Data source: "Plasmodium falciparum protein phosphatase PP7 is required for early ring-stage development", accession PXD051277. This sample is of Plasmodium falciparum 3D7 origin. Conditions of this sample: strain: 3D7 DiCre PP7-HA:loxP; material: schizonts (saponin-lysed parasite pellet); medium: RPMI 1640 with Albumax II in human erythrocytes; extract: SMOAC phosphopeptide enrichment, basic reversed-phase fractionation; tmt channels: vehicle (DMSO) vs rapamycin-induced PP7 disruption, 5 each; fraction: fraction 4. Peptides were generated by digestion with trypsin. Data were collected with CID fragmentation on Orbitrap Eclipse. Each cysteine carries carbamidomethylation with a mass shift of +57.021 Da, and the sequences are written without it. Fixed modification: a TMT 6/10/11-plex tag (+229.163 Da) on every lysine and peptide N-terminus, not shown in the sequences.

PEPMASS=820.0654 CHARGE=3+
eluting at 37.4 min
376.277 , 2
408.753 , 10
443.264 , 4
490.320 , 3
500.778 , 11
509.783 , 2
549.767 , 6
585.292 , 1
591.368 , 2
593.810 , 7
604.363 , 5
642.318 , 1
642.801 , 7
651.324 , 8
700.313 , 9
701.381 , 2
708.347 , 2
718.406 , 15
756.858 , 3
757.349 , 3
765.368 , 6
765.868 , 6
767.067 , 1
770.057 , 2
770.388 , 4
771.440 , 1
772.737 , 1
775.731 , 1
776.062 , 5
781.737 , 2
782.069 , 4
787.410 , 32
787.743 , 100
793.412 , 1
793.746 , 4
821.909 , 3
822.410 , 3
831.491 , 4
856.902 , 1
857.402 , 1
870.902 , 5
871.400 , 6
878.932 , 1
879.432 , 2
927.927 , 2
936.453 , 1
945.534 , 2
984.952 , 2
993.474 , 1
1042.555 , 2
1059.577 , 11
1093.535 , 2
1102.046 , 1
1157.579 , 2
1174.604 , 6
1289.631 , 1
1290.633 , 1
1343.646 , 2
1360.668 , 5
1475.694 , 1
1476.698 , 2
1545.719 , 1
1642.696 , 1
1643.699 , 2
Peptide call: KNDS(ph)DADDNNINNNK
Assignment confidence: 99%
Precursor mass error: +0.1 ppm | Share of listed intensity explained: 57% | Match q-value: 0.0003 | From protein: Sentrin-specific protease 2, putative (PF3D7_0801700, C0H4Y4) | Species: Plasmodium falciparum | Stretches of unproven order: K1-D3
Matched peaks: 376.277 = y1+, 490.320 = y2+, 604.363 = y3+, 718.406 = y4+, 831.491 = y5+, 945.534 = y6+, 1059.577 = y7+, 1174.604 = y8+, 1289.631 = y9+, 1360.668 = y10+, 1475.694 = y11+, 1642.696 = y12+, 408.753 = b3++, 549.767 = b5++, 642.801 = b7++, 700.313 = b8++, 870.902 = b11++, 927.927 = b12++, 701.381 = y4-NH3+, 1042.555 = y7-NH3+, 1157.579 = y8-NH3+, 1343.646 = y10-NH3+, 443.264 = b4-H3PO4++, 500.778 = b5-H3PO4++, 593.810 = b7-H3PO4++, 651.324 = b8-H3PO4++, 708.347 = b9-H3PO4++, 765.368 = b10-H3PO4++, 821.909 = b11-H3PO4++, 878.932 = b12-H3PO4++, 787.410 = precursor-H3PO4+++, 765.868 = b10-H3PO4++ iso1, 822.410 = b11-H3PO4++ iso1, 871.400 = b11++ iso1, 879.432 = b12-H3PO4++ iso1, 1290.633 = y9+ iso1, 1476.698 = y11+ iso1, 1643.699 = y12+ iso1